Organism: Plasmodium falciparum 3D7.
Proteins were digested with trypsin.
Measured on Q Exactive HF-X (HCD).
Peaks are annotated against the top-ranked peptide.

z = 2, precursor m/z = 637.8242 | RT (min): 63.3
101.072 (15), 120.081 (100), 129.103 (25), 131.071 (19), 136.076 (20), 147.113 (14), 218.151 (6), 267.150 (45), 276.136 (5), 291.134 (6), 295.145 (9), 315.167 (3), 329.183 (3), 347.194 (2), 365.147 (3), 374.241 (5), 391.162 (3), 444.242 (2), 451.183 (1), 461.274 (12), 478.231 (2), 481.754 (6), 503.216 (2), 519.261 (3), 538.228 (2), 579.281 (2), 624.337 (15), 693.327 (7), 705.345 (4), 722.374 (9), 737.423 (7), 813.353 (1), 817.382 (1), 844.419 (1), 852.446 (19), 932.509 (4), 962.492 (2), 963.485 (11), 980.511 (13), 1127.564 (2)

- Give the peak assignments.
  y(1) 147.113, y(3) 374.241, y(4) 461.274, y(5) 624.337, y(6) 737.423, y(7) 852.446, y(8) 980.511, y(9) 1127.564, b(2) 295.145, b(4) 538.228, y(1)-H2O 129.103, y(4)-NH3 444.242, y(8)-H2O 962.492, y(8)-NH3 963.485, y(8)-H2O^2+ 481.754, a(2) 267.150, int. FQ 276.136, int. SNI 315.167, int. YSN 365.147, int. FQD 391.162, int. IYSN 478.231, immonium Q 101.072, immonium F 120.081, immonium Y 136.076

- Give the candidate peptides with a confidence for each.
  FFQDIYSNIK
Reliability: 99%
Other contenders: none found

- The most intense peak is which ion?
  For m/z 120.081, the assignment is immonium F: the immonium ion of phenylalanine.

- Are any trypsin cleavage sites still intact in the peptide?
  None present.

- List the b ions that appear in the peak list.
  b2 and b4.

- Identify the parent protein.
  Cyclin-dependent kinases regulatory subunit (PF3D7_0105800, Q8I283), residues 479 to 488.